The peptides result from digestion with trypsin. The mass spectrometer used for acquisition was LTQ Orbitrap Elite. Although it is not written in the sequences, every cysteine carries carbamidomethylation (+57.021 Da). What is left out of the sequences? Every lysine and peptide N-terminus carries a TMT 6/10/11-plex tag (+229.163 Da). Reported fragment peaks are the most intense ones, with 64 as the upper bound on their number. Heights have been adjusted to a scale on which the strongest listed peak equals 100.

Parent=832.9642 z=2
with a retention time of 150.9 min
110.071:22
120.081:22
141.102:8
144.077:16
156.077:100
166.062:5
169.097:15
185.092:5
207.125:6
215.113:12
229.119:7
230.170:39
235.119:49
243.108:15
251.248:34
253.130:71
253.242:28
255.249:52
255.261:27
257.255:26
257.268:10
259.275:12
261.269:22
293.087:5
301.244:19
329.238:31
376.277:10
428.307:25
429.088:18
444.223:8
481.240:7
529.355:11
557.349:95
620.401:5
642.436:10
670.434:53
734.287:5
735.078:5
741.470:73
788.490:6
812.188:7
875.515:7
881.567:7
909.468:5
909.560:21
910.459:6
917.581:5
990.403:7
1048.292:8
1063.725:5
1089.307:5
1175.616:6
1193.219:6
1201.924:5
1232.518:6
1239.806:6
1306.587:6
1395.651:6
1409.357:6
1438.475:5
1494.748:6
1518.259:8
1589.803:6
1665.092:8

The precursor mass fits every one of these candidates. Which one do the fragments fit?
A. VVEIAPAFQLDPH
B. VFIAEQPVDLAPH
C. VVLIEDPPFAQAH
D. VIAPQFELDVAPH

Choice A, VVEIAPAFQLDPH.

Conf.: almost certain
Peak annotations:
- imm. H, 110.071
- imm. F, 120.081
- int AP-CO, 141.102
- y1, 156.077
- int AP, 169.097
- int VE, 229.119
- cleaved tag, 230.170
- y2-H2O, 235.119
- y2, 253.130
- a1, 301.244
- b1, 329.238
- b2, 428.307
- int PAFQ, 444.223
- y4, 481.240
- a3, 529.355
- b3, 557.349
- a4, 642.436
- b4, 670.434
- b5, 741.470
- a7, 881.567
- b7, 909.560